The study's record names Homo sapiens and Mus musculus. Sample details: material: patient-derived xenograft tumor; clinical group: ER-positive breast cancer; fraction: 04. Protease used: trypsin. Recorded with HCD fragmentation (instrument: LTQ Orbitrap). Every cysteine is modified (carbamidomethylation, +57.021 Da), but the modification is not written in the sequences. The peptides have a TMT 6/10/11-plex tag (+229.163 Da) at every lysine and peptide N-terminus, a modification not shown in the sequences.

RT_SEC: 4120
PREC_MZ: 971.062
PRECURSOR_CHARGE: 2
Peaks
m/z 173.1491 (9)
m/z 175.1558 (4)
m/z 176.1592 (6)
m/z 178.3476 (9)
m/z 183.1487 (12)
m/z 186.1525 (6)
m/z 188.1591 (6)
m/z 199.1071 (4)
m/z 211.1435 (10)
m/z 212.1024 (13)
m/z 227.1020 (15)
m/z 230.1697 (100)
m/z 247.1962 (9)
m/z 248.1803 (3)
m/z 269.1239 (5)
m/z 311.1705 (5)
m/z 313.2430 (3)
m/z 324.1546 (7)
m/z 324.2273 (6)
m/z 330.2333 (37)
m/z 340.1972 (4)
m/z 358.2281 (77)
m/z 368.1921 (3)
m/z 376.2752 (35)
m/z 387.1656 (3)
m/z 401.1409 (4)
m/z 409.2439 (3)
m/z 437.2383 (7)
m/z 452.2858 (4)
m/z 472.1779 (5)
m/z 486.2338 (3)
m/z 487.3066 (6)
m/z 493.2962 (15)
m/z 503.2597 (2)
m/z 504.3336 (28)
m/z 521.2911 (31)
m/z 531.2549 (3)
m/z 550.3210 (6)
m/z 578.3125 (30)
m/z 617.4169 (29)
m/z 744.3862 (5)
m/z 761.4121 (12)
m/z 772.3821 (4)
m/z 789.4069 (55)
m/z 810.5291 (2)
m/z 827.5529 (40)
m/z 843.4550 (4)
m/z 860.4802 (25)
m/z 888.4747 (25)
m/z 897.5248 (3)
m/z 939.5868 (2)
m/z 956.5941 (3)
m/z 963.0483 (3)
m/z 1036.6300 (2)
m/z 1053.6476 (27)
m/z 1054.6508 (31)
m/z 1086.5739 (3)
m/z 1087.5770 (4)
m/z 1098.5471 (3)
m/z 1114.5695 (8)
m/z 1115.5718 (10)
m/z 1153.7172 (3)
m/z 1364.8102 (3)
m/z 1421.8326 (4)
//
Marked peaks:
intact tag: 230.17
b1: 358.23
b5: 789.41
y5: 827.55
a1: 330.23
y1: 376.28
y7 isotope: 1054.65
b2: 521.29
b3: 578.31
y3: 617.42
y2: 504.33
y7: 1053.65
a6: 860.48
b6: 888.47
PE internal: 227.10
a2: 493.30
PN internal: 212.10
a5: 761.41
PI-CO internal: 183.15
PI internal: 211.14
b8 isotope: 1115.57
b8: 1114.57
PEP internal: 324.15
PEPI internal: 437.24
a3: 550.32
PIL internal: 324.23
y2-NH3: 487.31
PNV internal: 311.17
GPN internal: 269.12
PE-CO internal: 199.11
PILQ internal: 452.29
b5-NH3: 772.38
GPNV internal: 368.19
y6: 956.59
a8: 1086.57
y7-NH3: 1036.63
y5-NH3: 810.53
First choice: QYGPNVPEPILQK (high)
Modified residues: only the fixed ones
Elemental formula: C84[13C]8H147N19[15N]2O24
Calculated monoisotopic mass: 1940.1137 Da
Protein's organism: Homo sapiens
Precursor neutral mass: 1940.109 Da